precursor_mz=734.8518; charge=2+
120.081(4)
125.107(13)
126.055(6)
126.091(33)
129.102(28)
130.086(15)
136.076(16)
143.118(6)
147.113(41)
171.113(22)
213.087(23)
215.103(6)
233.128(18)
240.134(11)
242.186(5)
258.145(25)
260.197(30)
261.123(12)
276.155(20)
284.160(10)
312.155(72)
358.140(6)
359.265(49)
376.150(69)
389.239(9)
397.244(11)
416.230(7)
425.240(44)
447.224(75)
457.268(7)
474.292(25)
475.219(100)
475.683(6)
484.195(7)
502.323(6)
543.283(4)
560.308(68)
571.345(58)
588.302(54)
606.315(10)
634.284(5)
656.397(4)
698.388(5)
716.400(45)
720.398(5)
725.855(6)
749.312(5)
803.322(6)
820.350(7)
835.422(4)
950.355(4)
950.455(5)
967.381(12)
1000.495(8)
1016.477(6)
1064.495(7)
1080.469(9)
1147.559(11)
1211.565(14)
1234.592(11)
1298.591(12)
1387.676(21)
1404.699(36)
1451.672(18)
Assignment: (ac)-KSFNDDAM(ox)LIEK
Reliability: moderate, 80%
Lower-ranked matches: K(ac)SFNDDAM(ox)LIEK, very low, 10%
Fragment ions, assuming the first:
- y1, 147.113
- y1-H2O, 129.102
- b2, 258.145
- b1, 171.113
- y2, 276.155
- y1-NH3, 130.086
- y10, 1211.565
- b8, 967.381
- y11, 1298.591
- y11-CH4SO, 1234.592
- y10-CH4SO, 1147.559
- b2-H2O, 240.134
- b9, 1080.469
- y3, 389.239
- y9-CH4SO, 1000.495
- b8 2+, 484.195
- b7, 820.350
- y9, 1064.495
- parent-H2O 2+, 725.855
- b7-NH3, 803.322
- a1, 143.118
- y4, 502.323
- b8-NH3 2+, 475.683
- b5, 634.284
- b6, 749.312
- y6, 720.398
- y8, 950.455
- b8-NH3, 950.355
- y6-CH4SO, 656.397
- y7, 835.422
- immonium F, 120.081

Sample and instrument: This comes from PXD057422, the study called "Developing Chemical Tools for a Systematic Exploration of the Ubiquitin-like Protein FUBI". The sample comes from Homo sapiens. Recorded for this sample: strain: HEK293T; material: cell lysate pulldown; extract: neutravidin affinity pulldown. Peptides were produced with trypsin as the protease. The measurements were made on Orbitrap Exploris 480. Note that fragments of known charge are reported as if singly charged.